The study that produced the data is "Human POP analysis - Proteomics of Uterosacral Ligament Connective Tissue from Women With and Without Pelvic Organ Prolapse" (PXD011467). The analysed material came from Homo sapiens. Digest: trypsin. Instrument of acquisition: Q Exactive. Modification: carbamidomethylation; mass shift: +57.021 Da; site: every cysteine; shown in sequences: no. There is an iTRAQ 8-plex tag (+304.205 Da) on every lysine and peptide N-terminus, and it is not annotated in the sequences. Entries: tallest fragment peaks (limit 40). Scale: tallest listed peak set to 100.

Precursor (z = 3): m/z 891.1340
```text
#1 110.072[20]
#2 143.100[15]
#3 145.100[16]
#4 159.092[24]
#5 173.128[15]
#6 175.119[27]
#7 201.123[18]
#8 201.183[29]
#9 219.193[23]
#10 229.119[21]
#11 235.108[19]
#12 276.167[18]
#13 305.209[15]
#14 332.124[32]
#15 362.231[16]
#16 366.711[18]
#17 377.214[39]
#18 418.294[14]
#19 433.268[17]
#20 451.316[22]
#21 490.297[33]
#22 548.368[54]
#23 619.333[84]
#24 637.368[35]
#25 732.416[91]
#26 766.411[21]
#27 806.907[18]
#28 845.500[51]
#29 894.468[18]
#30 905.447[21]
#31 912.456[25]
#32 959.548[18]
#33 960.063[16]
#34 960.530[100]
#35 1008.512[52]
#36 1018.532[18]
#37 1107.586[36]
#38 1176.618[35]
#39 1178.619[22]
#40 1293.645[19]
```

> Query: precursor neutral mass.
Multiplying (m/z − 1.00728) by 3 gives a neutral mass of 2670.380 Da.

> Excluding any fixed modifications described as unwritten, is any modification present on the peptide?
None.

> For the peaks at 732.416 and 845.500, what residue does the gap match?
Between the peaks lies a gap of 113.084, matching leucine or isoleucine (L/I), for which the residue mass is 113.084.

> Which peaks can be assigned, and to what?
175.119 is y(1) +R | 276.167 is y(2) +T | 377.214 is y(3) +T | 637.368 is y(5) +FL | 766.411 is y(6) +E | 894.468 is y(7) +Q | 1008.512 is y(8) +N | 1178.619 is y(10) +AV | 1293.645 is y(11) +D | 362.231 is b(1) +G | 433.268 is b(2) +A | 490.297 is b(3) +G | 619.333 is b(4) +E | 732.416 is b(5) +L | 845.500 is b(6) +L | 960.530 is b(7) +D | 1176.618 is b(9)-H2O | 173.128 is internal-SL-CO | 201.123 is internal-SL | 229.119 is internal-LD | 235.108 is internal-FS

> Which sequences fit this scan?
GAGELLDFSLADAVNQEFLTTR
Assignment confidence: firm, 99%
Also possible: none close

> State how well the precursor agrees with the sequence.
Calculated m/z 891.1342 implies an error of -0.2 ppm.

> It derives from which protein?
Desmin (DES, P17661), residues 84 to 105.

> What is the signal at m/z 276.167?
Assignment for m/z 276.167: y(2), i.e. the last 2 residues (TR), charge 1+.

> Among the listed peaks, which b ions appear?
b1, b2, b3, b4, b5, b6 and b7.